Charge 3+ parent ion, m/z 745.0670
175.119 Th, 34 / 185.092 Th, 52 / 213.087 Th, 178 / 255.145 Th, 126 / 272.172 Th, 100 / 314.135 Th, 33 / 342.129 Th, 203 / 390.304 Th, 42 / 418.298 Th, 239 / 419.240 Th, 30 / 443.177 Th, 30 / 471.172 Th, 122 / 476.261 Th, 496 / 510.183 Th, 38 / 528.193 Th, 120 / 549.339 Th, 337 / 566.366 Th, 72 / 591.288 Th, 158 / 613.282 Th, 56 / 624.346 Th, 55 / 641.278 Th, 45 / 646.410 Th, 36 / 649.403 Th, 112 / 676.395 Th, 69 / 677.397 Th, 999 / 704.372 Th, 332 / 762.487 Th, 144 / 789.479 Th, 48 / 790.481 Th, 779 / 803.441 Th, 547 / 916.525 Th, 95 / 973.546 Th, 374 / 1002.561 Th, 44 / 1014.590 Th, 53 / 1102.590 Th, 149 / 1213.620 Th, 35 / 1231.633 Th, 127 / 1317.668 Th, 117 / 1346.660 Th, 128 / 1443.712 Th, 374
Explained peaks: 175.119 y1+, 185.092 internal PD-CO, 213.087 internal PD, 255.145 y2-NH3+, 272.172 y2+, 342.129 internal PDE, 390.304 a1+, 418.298 b1+, 419.240 y3+, 471.172 internal PDEE, 476.261 y4+, 528.193 internal PDEEG, 549.339 b2+, 591.288 y5+, 641.278 internal PDEEGI, 649.403 a3+, 677.397 b3+, 704.372 y6+, 762.487 a4+, 790.481 b4+, 803.441 y7+, 916.525 y8+, 973.546 y9+, 1002.561 b6+, 1102.590 y10+, 1213.620 y11-H2O+, 1231.633 y11+, 1317.668 b9+, 1346.660 y12+, 1443.712 y13+
Best match: [TMTpro]-LMQIPDEEGIVIDGFPR
Certainty: high
Elemental formula: C94[13C]7H162N22[15N]2O30S
Monoisotopic mass: 2232.1785 Da
Precursor error: +0.3 ppm
Bonds covered: 16 of 16
Organism: Rattus norvegicus

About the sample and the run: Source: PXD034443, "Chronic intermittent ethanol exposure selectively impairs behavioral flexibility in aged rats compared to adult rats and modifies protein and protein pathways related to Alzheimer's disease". The sample was taken from Rattus norvegicus. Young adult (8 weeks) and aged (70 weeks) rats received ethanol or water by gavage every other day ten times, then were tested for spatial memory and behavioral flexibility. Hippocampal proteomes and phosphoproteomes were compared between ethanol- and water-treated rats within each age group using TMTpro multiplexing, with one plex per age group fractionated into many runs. Recorded for this sample: material: hippocampus; time: young adult (8 weeks old at start); tmt mix: ethanol gavage and water gavage rats; fraction: 23. Protein cleavage by trypsin. Instrument | Q Exactive HF.